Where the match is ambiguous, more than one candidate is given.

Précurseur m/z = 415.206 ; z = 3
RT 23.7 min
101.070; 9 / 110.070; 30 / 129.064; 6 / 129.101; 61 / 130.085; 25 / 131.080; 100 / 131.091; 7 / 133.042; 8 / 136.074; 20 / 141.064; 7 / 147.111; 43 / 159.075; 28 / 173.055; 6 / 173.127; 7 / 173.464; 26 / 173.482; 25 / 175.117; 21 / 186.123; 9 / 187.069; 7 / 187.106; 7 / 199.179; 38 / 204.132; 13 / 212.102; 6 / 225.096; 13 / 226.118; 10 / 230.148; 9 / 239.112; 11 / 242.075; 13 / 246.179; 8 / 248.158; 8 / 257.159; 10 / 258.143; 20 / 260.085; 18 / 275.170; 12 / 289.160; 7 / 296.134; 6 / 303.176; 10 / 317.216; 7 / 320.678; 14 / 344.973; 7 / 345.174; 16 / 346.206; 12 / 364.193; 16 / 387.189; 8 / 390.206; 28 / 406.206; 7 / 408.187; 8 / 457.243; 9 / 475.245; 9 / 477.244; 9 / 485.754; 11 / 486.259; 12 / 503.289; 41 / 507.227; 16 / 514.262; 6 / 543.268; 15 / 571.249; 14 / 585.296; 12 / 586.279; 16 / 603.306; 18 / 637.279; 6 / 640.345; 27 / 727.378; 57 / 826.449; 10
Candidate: SADGSVSHITNR, 99%
Mods: none | Calculated monoisotopic mass: 1242.5953 Da | Matched intensity: 47% | Bonds covered: 10 of 11 | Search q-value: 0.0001 | Precursor neutral mass: 1242.596 Da | Stretches of unproven order: S1-A2
Interpreted peaks: 131.080 (a2) | 727.378 (y6) | 503.289 (y4) | 110.070 (imm H) | 159.075 (b2) | 390.206 (y3) | 640.345 (y5) | 175.117 (y1) | 260.085 (int(DGS)) | 364.193 (y6^2) | 543.268 (y10^2) | 320.678 (y5^2) | 225.096 (int(SH)) | 242.075 (int(DGS-H2O)) | 486.259 (y4-NH3) | 485.754 (y9^2) | 826.449 (y7) | 457.243 (y8^2) | 477.244 (y9-NH3^2) | 289.160 (y2) | 187.106 (int(SV)) | 187.069 (int(AD)) | 141.064 (b2-H2O) | 173.055 (int(DG))
Probable second peptide in the scan: THGPNVC[Carbamidomethyl]AMQK, charge 3, m/z 414.86; its peaks: 147.111 (y1) | 239.112 (b2) | 275.170 (y2) | 296.134 (b3) | 406.206 (y3) | 507.227 (b5) | 637.279 (y5)

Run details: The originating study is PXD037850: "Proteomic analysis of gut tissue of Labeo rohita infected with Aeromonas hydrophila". Biological source: Labeo rohita. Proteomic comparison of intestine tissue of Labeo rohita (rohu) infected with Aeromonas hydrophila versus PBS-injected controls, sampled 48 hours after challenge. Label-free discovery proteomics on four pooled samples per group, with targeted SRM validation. Recorded for this sample: material: intestine tissue; treatment: vehicle (PBS injection); time: 48 hours post infection. Proteolytic enzyme: trypsin. Spectra were recorded on Orbitrap Fusion using HCD fragmentation.